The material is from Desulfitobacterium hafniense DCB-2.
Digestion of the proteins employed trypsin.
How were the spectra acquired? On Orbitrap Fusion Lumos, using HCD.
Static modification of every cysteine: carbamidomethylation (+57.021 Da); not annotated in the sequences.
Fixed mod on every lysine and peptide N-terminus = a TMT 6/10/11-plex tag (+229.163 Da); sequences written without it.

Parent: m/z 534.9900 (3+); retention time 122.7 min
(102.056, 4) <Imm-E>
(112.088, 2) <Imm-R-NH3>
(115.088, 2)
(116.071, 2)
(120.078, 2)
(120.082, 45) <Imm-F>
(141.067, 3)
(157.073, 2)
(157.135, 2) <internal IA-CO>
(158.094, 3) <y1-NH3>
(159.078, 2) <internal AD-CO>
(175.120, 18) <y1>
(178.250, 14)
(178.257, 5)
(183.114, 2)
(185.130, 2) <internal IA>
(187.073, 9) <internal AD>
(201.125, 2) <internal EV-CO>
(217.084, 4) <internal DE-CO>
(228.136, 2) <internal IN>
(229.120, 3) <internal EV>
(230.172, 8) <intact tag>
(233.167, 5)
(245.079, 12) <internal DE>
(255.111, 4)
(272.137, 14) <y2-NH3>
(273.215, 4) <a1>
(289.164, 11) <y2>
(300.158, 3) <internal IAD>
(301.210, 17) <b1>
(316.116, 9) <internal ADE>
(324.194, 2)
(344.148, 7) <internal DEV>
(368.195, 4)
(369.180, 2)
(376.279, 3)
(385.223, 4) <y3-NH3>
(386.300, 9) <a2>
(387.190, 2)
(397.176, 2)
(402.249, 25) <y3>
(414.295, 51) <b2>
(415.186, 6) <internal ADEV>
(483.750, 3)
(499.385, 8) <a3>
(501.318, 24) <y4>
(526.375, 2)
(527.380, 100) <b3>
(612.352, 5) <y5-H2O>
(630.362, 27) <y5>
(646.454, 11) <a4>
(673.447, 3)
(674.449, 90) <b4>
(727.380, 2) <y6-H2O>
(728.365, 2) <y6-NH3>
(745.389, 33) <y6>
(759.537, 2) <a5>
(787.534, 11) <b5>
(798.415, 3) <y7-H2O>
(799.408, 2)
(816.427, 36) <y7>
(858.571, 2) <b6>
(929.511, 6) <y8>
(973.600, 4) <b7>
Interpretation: ALIFIADEVINR
Match probability: 0.99
PTMs: only the fixed ones
Calculated monoisotopic mass: 1601.9344 Da
Precursor mass error: +8.6 ppm
Intensity explained: 91%
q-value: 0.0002
Species: Desulfitobacterium hafniense
Stretches of unproven order: none